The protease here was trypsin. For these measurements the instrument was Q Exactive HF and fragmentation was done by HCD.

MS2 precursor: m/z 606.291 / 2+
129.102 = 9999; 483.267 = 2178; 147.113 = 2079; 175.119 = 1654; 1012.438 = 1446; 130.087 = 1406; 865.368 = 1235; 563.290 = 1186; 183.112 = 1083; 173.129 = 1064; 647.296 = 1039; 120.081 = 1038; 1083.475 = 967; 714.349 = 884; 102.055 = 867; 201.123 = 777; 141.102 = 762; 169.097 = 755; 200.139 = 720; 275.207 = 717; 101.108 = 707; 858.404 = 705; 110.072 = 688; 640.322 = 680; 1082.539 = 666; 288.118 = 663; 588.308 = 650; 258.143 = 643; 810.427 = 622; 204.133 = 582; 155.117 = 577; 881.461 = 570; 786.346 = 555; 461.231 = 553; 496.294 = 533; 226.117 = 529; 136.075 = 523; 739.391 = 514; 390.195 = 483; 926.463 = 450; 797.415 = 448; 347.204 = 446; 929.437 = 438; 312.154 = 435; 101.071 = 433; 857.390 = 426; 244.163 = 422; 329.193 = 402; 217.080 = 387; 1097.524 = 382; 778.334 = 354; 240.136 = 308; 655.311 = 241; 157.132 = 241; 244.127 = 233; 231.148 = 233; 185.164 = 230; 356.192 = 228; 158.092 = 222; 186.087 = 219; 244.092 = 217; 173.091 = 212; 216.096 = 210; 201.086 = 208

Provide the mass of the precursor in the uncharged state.
1210.567 Da; that is (m/z − 1.00728) times 2.

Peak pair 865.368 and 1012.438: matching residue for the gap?
Spacing 147.070 -> phenylalanine (F), residue mass 147.068.

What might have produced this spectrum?
KAFSMGEANEK [99%]

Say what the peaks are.
mz,ion
101.108,a1
102.055,imm(E)
120.081,imm(F)
129.102,y1-H2O
130.087,y1-NH3
147.113,y1
183.112,b2-NH3
200.139,b2
258.143,y2-H2O
329.193,b3-H2O
347.204,b3
390.195,y3
461.231,y4
647.296,y6
778.334,y7
865.368,y8
1012.438,y9
1083.475,y10

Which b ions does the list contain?
b2 and b3.

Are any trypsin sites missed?
The chain stayed uncut after K1, which makes 1.

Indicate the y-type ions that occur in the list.
y1, y3, y4, y6, y7, y8, y9 and y10.